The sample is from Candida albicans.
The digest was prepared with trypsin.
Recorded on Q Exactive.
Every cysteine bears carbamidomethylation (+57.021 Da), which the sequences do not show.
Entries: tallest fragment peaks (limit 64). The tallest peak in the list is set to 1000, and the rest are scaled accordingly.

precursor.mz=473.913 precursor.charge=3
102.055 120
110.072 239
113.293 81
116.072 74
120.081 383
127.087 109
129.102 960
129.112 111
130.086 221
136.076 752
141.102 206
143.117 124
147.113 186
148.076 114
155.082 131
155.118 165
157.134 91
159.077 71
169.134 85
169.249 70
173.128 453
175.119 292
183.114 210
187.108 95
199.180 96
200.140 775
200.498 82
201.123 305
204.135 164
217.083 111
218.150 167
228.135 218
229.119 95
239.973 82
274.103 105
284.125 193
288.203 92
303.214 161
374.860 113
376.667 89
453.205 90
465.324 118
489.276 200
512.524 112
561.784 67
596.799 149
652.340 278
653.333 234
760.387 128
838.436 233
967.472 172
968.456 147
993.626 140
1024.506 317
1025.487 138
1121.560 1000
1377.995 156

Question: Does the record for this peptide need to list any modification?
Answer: None to report.

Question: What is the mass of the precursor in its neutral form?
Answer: Take the m/z, subtract 1.00728, multiply what remains by 3, and you get 1418.717 Da.

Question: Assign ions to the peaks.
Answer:
m/z 1121.560: y10
m/z 200.140: a2
m/z 136.076: immonium Y
m/z 1024.506: y9
m/z 175.119: y1
m/z 652.340: y5
m/z 653.333: y12++
m/z 838.436: y7
m/z 228.135: b2
m/z 489.276: y4
m/z 284.125: internal-PGE
m/z 967.472: y8
m/z 303.214: y2
m/z 596.799: y11++
m/z 155.082: internal-PG
m/z 102.055: immonium E
m/z 129.112: immonium R
m/z 217.083: internal-ES
m/z 127.087: internal-PG-CO
m/z 274.103: internal-GES
m/z 187.108: internal-SV

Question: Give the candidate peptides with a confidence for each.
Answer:
- NIAPGESVYGEKR 99%

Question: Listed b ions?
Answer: b2.

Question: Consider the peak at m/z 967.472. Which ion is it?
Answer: What appears at m/z 967.472 is y8, namely the last 8 residues (ESVYGEKR), charge 1+.